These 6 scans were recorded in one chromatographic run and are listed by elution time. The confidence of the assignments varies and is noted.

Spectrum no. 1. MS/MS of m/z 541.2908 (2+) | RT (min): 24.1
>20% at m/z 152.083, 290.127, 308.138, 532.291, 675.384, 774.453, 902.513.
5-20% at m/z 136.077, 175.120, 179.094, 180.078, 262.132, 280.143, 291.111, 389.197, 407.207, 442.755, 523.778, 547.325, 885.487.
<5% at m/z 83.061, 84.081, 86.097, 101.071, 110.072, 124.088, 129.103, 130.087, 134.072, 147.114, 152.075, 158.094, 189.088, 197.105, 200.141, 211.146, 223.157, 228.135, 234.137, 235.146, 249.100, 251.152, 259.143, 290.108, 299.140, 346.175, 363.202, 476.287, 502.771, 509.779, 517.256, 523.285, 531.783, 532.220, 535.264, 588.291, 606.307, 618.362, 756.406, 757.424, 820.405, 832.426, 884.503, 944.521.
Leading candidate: [+42.0106]-HQVGAALSTR
Confidence: 85%
Fragment assignments:
mz,ion
774.453,y8
532.291,precursor-18^2
675.384,y7
152.083,a1
902.513,y9
290.127,b2-18
308.138,b2
180.078,b1
389.197,b3-18
547.325,y5
407.207,b3
442.755,y9-18^2
291.111,b2-17
280.143,a2
175.120,y1
885.487,y9-17
110.072,imm(H)
618.362,y6
363.202,y3
476.287,y4
86.097,imm(L/I)
200.141,internal QV-28
884.503,y9-18
346.175,y3-17
606.307,b6
101.071,imm(Q)
228.135,internal QV
517.256,b5-18
259.143,y2-17
189.088,internal ST
757.424,y8-17
158.094,y1-17
588.291,b6-18
535.264,b5

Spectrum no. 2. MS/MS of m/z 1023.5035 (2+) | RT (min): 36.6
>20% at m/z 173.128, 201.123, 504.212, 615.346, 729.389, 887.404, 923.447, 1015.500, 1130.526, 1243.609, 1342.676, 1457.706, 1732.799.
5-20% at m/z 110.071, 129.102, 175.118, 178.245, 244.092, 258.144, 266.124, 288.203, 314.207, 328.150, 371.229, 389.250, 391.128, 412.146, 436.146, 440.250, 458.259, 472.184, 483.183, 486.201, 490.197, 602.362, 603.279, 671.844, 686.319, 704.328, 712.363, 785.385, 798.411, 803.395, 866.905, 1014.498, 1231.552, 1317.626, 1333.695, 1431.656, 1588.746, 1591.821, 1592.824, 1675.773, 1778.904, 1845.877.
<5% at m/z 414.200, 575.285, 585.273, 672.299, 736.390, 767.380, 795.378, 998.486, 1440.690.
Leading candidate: TVIGSM[+15.9949]D[-18.0106]VIDKC[+57.0215]NPETLR
Confidence: 40%
Not ruled out: TVIGSM[+15.9949]DVID[-18.0106]KC[+57.0215]NPETLR, probability 40%
These differ only in where the modification sits.
Fragment assignments (best match):
mz,ion
615.346,y5
173.128,a2
201.123,b2
729.389,y6
1732.799,y15
923.447,y16^2
1588.746,y13
866.905,y15^2
175.118,y1
389.250,y3
1845.877,y16
1675.773,y14
712.363,y6-17
1431.656,b13
314.207,b3
1317.626,b12
1014.498,precursor-18^2
258.144,internal IGS
288.203,y2
371.229,b4
328.150,internal PET
440.250,b5-18
458.259,b5

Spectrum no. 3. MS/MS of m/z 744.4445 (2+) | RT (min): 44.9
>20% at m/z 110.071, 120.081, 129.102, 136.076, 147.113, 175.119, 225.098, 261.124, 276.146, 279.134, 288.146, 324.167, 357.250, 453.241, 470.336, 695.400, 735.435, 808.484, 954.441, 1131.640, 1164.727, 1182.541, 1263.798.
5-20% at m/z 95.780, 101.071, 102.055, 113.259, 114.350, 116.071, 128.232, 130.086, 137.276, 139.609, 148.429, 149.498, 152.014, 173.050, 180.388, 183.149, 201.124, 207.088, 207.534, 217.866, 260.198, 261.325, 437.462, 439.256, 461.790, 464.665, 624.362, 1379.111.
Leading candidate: HSVPLE[+14.0157]VELLPLK
Confidence: 45%
Not ruled out: HSVPLEVE[+14.0157]LLPLK, probability 45%
These differ only in where the modification sits.
Fragment assignments (best match):
mz,ion
225.098,b2
1164.727,y10
110.071,imm(H)
357.250,y3
695.400,internal PLE[+14.0157]VEL
324.167,b3
129.102,y1-18
147.113,y1
1263.798,y11
470.336,y4
1131.640,b10
453.241,b8^2
735.435,precursor-18^2
130.086,y1-17
207.088,b2-18
260.198,y2
102.055,imm(E)

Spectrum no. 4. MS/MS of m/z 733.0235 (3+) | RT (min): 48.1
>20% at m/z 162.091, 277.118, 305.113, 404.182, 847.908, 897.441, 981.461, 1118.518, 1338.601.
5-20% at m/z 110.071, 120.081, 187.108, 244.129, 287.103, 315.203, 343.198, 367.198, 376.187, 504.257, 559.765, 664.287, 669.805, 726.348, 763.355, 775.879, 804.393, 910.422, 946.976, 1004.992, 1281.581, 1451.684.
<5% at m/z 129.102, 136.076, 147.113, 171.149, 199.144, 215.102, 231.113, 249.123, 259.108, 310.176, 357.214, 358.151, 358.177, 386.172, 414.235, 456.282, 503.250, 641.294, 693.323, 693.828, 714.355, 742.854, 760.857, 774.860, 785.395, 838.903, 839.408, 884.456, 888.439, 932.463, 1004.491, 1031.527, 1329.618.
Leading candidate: [+42.0106]-FDVVSGVIGYHAFVC[+57.0215]HGYK
Confidence: 85%
Fragment assignments:
mz,ion
305.113,b2
847.908,y15^2
404.182,b3
897.441,y16^2
162.091,a1
1118.518,y9
1338.601,y11
981.461,y8
277.118,a2
804.393,y14^2
726.348,y12^2
910.422,y7
120.081,imm(F)
669.805,y11^2
946.976,y17^2
367.198,y3
244.129,internal VSG
664.287,y5
287.103,b2-18
763.355,y6
1451.684,y12
343.198,internal VVSG
559.765,y9^2
504.257,y4
376.187,a3
1004.992,y18^2 M+1
1281.581,y10
187.108,internal VS
110.071,imm(H)
775.879,y13^2
503.250,b4
136.076,imm(Y)
839.408,y15-18^2 M+1
129.102,y1-18
171.149,internal VV-28
888.439,y16-18^2
147.113,y1
1004.491,y18^2
386.172,b3-18
310.176,y2
838.903,y15-18^2
641.294,y10^2
358.151,internal GYH
199.144,internal VV
357.214,internal SGVI
215.102,internal DV

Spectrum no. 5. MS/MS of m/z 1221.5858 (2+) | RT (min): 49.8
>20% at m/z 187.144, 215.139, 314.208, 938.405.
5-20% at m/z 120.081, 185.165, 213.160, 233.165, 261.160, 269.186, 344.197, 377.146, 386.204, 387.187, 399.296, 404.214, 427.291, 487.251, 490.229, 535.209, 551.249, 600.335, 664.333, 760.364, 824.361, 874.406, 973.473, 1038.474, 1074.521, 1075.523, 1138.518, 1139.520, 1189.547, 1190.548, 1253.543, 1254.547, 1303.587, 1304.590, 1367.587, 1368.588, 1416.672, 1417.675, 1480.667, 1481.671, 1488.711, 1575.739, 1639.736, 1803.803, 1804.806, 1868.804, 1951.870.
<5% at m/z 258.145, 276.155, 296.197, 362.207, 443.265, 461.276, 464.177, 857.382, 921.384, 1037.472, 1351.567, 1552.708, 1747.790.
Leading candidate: TIVIFGGDSALN[+0.9840]DTVNC[+57.0215]LM[+15.9949]QEK
Confidence: 90%
Fragment assignments:
mz,ion
314.208,b3
215.139,b2
187.144,a2
938.405,y7
874.406,y7-64
551.249,y4
427.291,b4
377.146,internal FGGD
213.160,internal IV
185.165,internal IV-28
1368.588,y11
487.251,y4-64
1481.671,y12
824.361,y6
1804.806,y17-64
1139.520,y9 M+1
760.364,y6-64
1138.518,y9
404.214,y3
1075.523,y9-64 M+1
1074.521,y9-64
1868.804,y17
387.187,y3-17
1190.548,y10-64 M+1
120.081,imm(F)
973.473,y8-64
386.204,y3-18
1951.870,y18-64
664.333,y5
600.335,y5-64
399.296,a4
1575.739,y14-64
1038.474,y8 M+1
1189.547,y10-64
1253.543,y10
233.165,internal IF-28
261.160,internal IF
1639.736,y14
1037.472,y8
276.155,y2
296.197,b3-18
1351.567,y11-17
258.145,y2-18
921.384,y7-17
1552.708,y13
1747.790,y16-64

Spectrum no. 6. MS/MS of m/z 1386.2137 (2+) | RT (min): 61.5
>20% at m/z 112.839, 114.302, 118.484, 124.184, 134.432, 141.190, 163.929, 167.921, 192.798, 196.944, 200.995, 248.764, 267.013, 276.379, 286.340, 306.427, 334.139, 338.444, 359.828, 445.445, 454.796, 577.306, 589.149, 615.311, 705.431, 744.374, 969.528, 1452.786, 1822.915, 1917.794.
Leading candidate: EGFVIAPFSPSADC[+57.0215]PILLLQPDEVR selected as M+1
Confidence: 60%
Fragment assignments:
mz,ion
615.311,y5
1452.786,y12
1822.915,y16
334.139,b3
969.528,y8

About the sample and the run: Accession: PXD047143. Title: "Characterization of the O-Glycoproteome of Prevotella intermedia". The specimen is from Prevotella intermedia ATCC 25611 = DSM 20706. Sample conditions: strain: ATCC 25611. The proteins had been digested by trypsin. Run on Orbitrap Fusion Lumos.